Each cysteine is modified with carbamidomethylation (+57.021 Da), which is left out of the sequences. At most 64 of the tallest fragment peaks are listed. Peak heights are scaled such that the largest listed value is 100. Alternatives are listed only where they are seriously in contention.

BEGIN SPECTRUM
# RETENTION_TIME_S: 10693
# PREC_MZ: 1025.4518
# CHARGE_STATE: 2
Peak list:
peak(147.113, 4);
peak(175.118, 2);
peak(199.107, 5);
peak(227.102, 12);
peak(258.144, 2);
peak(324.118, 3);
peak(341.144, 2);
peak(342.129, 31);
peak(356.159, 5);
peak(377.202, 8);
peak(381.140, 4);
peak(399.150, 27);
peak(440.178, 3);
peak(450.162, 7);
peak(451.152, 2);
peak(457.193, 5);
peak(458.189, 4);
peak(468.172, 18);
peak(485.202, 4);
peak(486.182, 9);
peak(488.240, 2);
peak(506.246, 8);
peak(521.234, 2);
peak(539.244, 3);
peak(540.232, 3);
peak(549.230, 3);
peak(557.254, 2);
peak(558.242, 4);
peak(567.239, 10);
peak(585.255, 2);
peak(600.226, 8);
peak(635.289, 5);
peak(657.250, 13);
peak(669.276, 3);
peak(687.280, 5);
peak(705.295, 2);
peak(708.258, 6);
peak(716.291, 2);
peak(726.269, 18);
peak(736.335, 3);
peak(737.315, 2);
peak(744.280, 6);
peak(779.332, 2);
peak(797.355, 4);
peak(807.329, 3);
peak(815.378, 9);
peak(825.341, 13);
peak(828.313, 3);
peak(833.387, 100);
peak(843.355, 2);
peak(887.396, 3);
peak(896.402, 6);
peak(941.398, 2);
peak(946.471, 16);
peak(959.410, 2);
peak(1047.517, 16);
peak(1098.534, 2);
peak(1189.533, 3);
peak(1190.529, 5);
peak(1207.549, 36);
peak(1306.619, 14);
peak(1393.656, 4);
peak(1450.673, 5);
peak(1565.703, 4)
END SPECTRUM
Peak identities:
m/z 147.11: y1
m/z 199.11: int(PT)
m/z 227.10: int(PE)
m/z 258.14: y2-H2O
m/z 324.12: int(PED-H2O)
m/z 342.13: int(PED)
m/z 356.16: b3
m/z 377.20: y3
m/z 399.15: int(PEDG)
m/z 457.19: int(PTEE)
m/z 468.17: b4-NH3
m/z 485.20: b4
m/z 486.18: int(PEDGS)
m/z 506.25: y4
m/z 558.24: int(PTEET)
m/z 585.26: int(PEDGSV)
m/z 600.23: b5
m/z 635.29: y5
m/z 657.25: b6
m/z 687.28: int(PTEETE)
m/z 716.29: a7
m/z 726.27: b7-H2O
m/z 736.34: y6
m/z 744.28: b7
m/z 815.38: y7-H2O
m/z 825.34: b8-H2O
m/z 833.39: y7
m/z 843.36: b8
m/z 887.40: y16-H2O 2+
m/z 896.40: y16 2+
m/z 946.47: y8
m/z 1047.52: y9
m/z 1189.53: y10-H2O
m/z 1190.53: y10-NH3
m/z 1207.55: y10
m/z 1306.62: y11
m/z 1393.66: y12
m/z 1450.67: y13
m/z 1565.70: y14
Sequence: (pyro)-QFPEDGSVCTLPTEETEK
Confidence: near certain
Alternative assignments: nothing close
Modifications: cyclisation to pyroglutamate on the N-terminus
Formula: C87H132N20O35S
Calculated mass: 2048.8885 Da
Error: +0.3 ppm
Share of listed intensity explained: 85%
Backbone bonds with an ion: 15 of 17
Protein: Spondin-1 (SPON1, Q9HCB6)
Residues the ladder does not order: Q1-F2, T16-E17

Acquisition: Species sampled: Homo sapiens. Cleavage enzyme: trypsin. Method used for fragmentation: HCD.